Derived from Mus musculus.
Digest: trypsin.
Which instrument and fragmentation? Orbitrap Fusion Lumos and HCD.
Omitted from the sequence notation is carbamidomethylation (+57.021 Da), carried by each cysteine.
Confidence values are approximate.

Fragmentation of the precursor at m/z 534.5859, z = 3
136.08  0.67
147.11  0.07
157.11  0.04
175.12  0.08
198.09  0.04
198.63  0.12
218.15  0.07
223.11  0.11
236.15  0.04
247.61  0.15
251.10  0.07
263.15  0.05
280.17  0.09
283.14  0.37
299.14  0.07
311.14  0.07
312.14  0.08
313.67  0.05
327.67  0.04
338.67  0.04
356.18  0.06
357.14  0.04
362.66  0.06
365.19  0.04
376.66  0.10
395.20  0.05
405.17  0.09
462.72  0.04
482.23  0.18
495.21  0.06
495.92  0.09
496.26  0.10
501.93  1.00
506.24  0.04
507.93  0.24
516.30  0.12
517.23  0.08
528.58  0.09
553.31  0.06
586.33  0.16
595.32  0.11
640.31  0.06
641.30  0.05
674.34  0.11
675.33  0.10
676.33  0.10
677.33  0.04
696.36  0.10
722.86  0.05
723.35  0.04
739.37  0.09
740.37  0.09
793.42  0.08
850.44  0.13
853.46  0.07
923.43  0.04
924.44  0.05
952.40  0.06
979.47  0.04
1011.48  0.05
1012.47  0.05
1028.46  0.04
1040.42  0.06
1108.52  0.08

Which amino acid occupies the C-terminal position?
Residue: arginine (R).

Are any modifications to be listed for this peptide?
Yes (phosphorylation on T3).

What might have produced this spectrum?
RRT[+79.9663]EEGPTLSYGR 99%

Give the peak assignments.
- 136.08: imm Y
- 157.11: b2^2
- 175.12: y1
- 198.63: b3-98^2
- 223.11: internal SY-28
- 247.61: b3^2
- 251.10: internal SY
- 263.15: b4-98^2
- 312.14: b4^2
- 327.67: b5-98^2
- 356.18: b6-98^2
- 376.66: b5^2
- 395.20: y3
- 405.17: b6^2
- 482.23: y4
- 495.21: b8-18^2
- 501.93: p-98^3
- 528.58: p-18^3
- 595.32: y5
- 674.34: y12-98^2
- 696.36: y6
- 793.42: y7
- 850.44: y8
- 979.47: y9
- 1108.52: y10

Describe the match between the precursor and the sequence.
Expected m/z 534.5859; deviation 0.0 ppm.

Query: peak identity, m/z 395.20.
You are looking at y3 at m/z 395.20, which corresponds to the last 3 residues (YGR), charge 1+.

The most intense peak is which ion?
The m/z 501.93 peak is p-98^3, meaning the whole peptide after loss of phosphoric acid.